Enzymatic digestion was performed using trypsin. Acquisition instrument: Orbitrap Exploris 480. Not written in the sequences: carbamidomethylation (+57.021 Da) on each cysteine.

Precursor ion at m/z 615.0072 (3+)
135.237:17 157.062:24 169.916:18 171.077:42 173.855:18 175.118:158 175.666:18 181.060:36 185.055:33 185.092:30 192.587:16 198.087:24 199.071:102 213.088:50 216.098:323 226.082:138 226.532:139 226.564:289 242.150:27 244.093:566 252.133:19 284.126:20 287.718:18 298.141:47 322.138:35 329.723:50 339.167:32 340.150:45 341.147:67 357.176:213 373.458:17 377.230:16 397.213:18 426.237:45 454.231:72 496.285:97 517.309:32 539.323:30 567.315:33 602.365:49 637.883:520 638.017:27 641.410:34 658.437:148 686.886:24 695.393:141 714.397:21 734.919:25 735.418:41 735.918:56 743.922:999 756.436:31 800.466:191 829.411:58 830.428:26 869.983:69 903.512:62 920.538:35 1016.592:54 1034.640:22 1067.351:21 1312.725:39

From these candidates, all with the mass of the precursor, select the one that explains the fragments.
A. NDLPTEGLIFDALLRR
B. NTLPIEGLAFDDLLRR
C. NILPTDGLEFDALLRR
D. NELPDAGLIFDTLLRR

D, that is, NELPDAGLIFDTLLRR. The b and y ion matches total 1 for A, 4 for B, 2 for C and 13 for D.

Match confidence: 99%
Peak assignments:
175.118,y1
185.092,internal PD-CO
213.088,internal PD
216.098,a2
226.082,b2-H2O
242.150,internal AGL
244.093,b2
284.126,internal PDA
329.723,y5++
339.167,b3-H2O
340.150,b3-NH3
341.147,internal PDAG
357.176,b3
426.237,a4
454.231,b4
496.285,y13+++
517.309,y8++
567.315,internal PDAGLI
602.365,y10++
637.883,y11++
641.410,y5-NH3
658.437,y5
686.886,y12-NH3++
695.393,y12++
734.919,y13-H2O++
735.418,y13-NH3++
735.918,y13-NH3++ iso1
743.922,y13++
756.436,y6-NH3
800.466,y14++
903.512,y7-NH3
920.538,y7
1016.592,y8-NH3